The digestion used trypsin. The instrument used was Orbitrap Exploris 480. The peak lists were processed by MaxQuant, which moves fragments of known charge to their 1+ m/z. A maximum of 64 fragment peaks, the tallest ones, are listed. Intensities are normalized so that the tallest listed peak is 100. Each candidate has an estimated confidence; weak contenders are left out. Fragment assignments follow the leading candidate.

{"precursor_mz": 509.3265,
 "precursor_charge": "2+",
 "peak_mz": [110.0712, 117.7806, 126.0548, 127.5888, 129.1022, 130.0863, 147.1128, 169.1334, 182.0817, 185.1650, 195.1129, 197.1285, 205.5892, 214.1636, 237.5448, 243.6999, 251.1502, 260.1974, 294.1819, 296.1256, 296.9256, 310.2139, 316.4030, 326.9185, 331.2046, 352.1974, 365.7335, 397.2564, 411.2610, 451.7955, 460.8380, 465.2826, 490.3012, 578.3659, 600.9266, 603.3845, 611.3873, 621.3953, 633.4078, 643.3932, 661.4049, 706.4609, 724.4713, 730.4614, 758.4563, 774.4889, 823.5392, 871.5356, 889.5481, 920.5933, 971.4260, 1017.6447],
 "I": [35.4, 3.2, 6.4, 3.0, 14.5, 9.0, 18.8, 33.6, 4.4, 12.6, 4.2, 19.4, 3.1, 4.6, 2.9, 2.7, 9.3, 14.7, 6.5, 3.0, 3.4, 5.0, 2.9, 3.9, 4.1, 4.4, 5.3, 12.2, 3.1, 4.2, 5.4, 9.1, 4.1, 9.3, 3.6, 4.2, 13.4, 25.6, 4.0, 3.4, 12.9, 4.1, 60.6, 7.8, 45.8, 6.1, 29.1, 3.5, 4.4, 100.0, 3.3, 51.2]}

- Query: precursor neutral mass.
  Mass (neutral) 1016.638 Da, computed as (m/z − 1.00728) × 2.

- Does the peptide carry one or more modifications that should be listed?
  None.

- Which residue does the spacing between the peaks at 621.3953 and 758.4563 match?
  Taking the difference yields 137.0610, in agreement with histidine (H), residue mass 137.0589.

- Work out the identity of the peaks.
  110.07 -> immonium H, 129.10 -> y1-H2O, 130.09 -> y1-NH3, 147.11 -> y1, 169.13 -> internal PV-CO, 195.11 -> b2, 197.13 -> internal PV, 251.15 -> internal LH, 260.20 -> y2, 294.18 -> b3, 310.21 -> internal PVL, 352.20 -> internal TLH, 397.26 -> y3, 411.26 -> internal PVLT, 451.80 -> y8-H2O 2+, 465.28 -> internal LTLH, 490.30 -> b5-H2O, 603.38 -> b6-H2O, 611.39 -> y5, 621.40 -> b6, 661.40 -> internal PVLTLH, 706.46 -> y6-H2O, 724.47 -> y6, 730.46 -> a7, 758.46 -> b7, 823.54 -> y7, 871.54 -> b8, 920.59 -> y8, 1017.64 -> p

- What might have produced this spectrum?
  * PPVLTLHLK: 99%